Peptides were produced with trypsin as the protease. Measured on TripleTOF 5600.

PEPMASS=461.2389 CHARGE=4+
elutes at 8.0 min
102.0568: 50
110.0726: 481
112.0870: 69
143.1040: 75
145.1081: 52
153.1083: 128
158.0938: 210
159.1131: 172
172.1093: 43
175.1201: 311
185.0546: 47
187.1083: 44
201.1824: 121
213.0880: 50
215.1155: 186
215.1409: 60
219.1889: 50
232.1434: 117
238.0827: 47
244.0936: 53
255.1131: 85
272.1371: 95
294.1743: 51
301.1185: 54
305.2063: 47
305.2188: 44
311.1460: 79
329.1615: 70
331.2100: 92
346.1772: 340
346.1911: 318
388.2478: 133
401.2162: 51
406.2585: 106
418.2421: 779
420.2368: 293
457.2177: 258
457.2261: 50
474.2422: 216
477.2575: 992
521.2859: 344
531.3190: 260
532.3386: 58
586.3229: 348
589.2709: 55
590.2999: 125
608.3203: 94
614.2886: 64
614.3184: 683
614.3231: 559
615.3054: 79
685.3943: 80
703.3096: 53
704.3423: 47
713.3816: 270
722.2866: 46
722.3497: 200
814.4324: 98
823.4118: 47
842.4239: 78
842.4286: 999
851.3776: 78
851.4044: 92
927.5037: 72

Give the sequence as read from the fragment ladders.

Precursor m/z 461.2389 at 4+ works out to 1840.926 Da neutral mass.

y ladder from the C-terminus, baseline water + proton = 19.018:
y1 175.1201: +156.1023 = R
y3 346.1772: +171.0571 = a gap consistent with G + N
y4 474.2422: +128.0650 = Q
y5 589.2709: +115.0287 = D
y6 703.3096: +114.0387 = N
Last y -> MH+ (whole peptide): 1138.62 = an unread stretch

With a proton (1.007) as the starting point, the b ladder from the N-terminus reads:
b1 420.2368: +419.2295 = a gap consistent with D, after taking off the terminal +304.21
b2 477.2575: +57.0207 = G
b3 614.3184: +137.0609 = H
b4 713.3816: +99.0632 = V
b5 842.4286: +129.0470 = E

From b 842.4286, y 703.3096 and the neutral mass: 297.20 = an unread stretch

What the steps support is {419.2295}GHVE{297.20}NDQ{171.0571}R; they leave the rest open.

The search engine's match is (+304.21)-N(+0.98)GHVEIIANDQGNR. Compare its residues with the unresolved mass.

419.2295 = (+304.21)-N(+0.98) (calculated 419.232)
297.20 = IIA (calculated 297.205)
171.0571 = GN (calculated 171.064)
Total: 1840.933 Da calculated, 1840.926 Da from the precursor.

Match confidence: 99%
What each peak is: 842.4286 = b5, 477.2575 = b2, 614.3184 = b3, 110.0726 = Imm-H, 586.3229 = a3, 346.1772 = y3, 175.1201 = y1, 420.2368 = b1, 713.3816 = b4, 457.2177 = y4-NH3, 474.2422 = y4, 158.0938 = y1-NH3, 814.4324 = a5, 272.1371 = y2-NH3, 685.3943 = a4, 329.1615 = y3-NH3, 112.0870 = Imm-R-NH3, 589.2709 = y5, 703.3096 = y6, 244.0936 = int. DQ